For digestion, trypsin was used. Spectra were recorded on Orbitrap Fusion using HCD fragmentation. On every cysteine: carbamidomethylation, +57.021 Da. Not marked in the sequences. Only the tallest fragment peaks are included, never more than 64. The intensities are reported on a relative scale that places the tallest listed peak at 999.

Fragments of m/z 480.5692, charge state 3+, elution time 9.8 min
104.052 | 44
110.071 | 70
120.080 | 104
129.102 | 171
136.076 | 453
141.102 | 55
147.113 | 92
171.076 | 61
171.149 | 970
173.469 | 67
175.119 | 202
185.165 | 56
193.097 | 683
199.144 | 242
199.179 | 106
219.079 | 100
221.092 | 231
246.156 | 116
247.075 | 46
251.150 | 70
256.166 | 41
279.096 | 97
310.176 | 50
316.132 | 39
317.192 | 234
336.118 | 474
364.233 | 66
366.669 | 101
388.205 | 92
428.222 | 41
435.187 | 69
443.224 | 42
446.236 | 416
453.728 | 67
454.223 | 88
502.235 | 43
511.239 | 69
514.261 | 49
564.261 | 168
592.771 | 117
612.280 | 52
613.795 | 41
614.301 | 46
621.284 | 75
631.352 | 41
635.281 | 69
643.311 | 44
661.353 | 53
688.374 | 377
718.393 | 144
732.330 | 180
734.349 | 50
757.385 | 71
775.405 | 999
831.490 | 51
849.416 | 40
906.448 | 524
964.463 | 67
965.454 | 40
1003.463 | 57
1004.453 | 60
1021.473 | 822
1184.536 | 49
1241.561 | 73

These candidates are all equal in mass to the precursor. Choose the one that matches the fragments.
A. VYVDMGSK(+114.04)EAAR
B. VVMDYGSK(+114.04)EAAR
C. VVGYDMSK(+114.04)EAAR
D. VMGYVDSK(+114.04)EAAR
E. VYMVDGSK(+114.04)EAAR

C, i.e. VVGYDMSK(+114.04)EAAR.

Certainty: 0.99
Peak labels: y1 +R at 175.119; y2 +A at 246.156; y3 +A at 317.192; y4 +E at 446.236; y5 +K(+114.04) at 688.374; y6 +S at 775.405; y6^2 at 388.205; y7 +M at 906.448; y7^2 at 453.728; y8 +D at 1021.473; y8^2 at 511.239; y9 +Y at 1184.536; y9^2 at 592.771; y10 +G at 1241.561; y10^2 at 621.284; b2 +VV at 199.144; b3 +G at 256.166; y4-H2O at 428.222; y8-H2O at 1003.463; y8-NH3 at 1004.453; y8-H2O^2 at 502.235; y10-H2O^2 at 612.280; a2 at 171.149; internal-GY-CO at 193.097; internal-MS at 219.079; internal-GY at 221.092; internal-DM at 247.075; internal-YD at 279.096; internal-GYD at 336.118; internal-VGYD at 435.187; internal-K(+114.04)EA at 443.224; internal-K(+114.04)EAA at 514.261; immonium M at 104.052; immonium Y at 136.076